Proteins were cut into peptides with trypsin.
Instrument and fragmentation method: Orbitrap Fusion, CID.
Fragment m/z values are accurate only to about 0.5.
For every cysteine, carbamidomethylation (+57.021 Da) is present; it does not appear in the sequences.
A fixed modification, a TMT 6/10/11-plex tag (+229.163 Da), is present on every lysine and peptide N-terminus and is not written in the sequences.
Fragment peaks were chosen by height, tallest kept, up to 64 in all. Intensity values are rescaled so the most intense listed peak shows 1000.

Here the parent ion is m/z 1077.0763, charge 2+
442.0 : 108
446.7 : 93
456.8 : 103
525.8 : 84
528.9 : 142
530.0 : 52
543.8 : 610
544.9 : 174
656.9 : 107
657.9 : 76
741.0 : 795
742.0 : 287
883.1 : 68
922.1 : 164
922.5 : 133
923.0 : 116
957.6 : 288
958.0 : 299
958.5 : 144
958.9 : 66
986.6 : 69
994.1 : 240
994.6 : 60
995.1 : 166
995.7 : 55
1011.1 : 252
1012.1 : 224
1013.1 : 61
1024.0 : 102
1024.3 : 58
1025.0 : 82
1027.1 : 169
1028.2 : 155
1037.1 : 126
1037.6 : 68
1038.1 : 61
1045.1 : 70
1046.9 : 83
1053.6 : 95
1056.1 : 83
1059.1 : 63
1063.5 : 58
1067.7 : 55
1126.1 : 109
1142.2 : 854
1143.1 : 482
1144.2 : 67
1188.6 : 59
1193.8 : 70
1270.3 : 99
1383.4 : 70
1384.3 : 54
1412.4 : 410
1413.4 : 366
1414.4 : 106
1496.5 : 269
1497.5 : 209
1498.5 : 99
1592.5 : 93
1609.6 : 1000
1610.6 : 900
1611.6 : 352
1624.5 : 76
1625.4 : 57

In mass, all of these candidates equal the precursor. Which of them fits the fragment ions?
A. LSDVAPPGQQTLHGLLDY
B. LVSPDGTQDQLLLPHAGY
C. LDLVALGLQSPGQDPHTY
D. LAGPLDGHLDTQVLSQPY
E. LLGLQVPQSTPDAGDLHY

B (LVSPDGTQDQLLLPHAGY). In terms of matched b and y ions, the counts are 4 for A, 19 for B, 5 for C, 1 for D and 2 for E.

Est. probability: 0.99
Explained peaks:
ion	m/z
b13	1609.6
b13+i	1610.6
b9	1142.2
b5	741.0
y5	543.8
b9+i	1143.1
y13	1412.4
y13+i	1413.4
b5+i	742.0
b12	1496.5
y9	1011.1
y9-17	994.1
b12+i	1497.5
y5+i	544.9
b8	1027.1
b3	528.9
b2	442.0
y6	656.9
b10	1270.3
b13-17	1592.5
y4	446.7
y5-18	525.8
y15	1624.5
b11	1383.4
y8	883.1
y15+i	1625.4
parent-18(2+)	1067.7
b11+i	1384.3
b3+i	530.0